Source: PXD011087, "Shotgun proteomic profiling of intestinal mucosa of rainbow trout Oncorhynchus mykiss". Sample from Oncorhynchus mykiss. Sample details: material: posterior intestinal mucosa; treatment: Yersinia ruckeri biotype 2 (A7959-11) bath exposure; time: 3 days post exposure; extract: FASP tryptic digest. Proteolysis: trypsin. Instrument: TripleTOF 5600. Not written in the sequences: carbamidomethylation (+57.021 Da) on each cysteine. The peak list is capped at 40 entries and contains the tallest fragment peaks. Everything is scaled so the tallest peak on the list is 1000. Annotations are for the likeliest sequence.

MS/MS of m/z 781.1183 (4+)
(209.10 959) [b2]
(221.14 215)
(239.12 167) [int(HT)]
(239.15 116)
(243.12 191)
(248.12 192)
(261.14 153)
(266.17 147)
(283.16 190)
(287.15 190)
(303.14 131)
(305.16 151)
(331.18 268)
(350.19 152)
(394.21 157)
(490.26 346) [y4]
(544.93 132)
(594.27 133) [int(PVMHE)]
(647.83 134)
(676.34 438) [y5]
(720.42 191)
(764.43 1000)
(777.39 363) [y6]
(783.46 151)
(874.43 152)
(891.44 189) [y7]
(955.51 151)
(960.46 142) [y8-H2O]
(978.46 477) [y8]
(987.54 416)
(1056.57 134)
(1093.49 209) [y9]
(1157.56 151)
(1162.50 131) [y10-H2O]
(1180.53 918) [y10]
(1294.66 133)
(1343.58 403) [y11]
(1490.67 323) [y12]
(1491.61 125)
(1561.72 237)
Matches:
* AHTTGDTVVRPVMHEFYSDSNTWTVDR 0.90
PTMs: none; Chemical formula: C135H201N39O45S; Theoretical neutral mass: 3120.4359 Da; Precursor error: +2.6 ppm; Intensity explained: 49%; Bond coverage: 10 of 26